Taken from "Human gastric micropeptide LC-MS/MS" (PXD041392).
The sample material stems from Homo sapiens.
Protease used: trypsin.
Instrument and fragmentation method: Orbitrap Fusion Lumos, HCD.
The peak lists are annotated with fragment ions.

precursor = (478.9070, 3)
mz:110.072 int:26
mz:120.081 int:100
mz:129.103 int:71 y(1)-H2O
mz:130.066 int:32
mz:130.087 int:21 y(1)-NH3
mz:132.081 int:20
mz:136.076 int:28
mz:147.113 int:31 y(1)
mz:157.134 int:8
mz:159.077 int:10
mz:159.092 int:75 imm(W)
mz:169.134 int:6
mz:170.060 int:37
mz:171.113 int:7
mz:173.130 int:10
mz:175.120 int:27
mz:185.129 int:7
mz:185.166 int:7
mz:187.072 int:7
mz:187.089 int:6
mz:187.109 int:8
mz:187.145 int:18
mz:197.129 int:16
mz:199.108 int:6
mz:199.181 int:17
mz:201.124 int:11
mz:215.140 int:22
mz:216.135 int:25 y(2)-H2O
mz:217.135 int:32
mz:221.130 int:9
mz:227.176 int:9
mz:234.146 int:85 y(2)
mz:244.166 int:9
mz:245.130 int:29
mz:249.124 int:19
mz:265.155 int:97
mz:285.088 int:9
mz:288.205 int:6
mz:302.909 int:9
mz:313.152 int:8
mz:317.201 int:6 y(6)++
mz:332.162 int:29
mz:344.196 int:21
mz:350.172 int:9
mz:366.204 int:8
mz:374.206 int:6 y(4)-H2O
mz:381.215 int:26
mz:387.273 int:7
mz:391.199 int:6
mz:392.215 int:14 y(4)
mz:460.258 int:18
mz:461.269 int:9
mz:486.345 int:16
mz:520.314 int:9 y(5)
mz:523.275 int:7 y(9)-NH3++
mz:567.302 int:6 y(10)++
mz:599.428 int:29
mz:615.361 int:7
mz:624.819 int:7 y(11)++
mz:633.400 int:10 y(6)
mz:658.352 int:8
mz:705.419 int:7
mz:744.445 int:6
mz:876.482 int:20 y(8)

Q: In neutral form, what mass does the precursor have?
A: Taking the proton mass 1.00728 off the m/z and then multiplying by 3 gives 1433.699 Da.

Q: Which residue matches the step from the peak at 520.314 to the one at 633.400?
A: Spacing 113.086 -> leucine or isoleucine (L/I), residue mass 113.084.

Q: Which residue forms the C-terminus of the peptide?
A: Lysine, i.e. K.

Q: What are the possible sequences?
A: WDAWNELKGTSK, 99%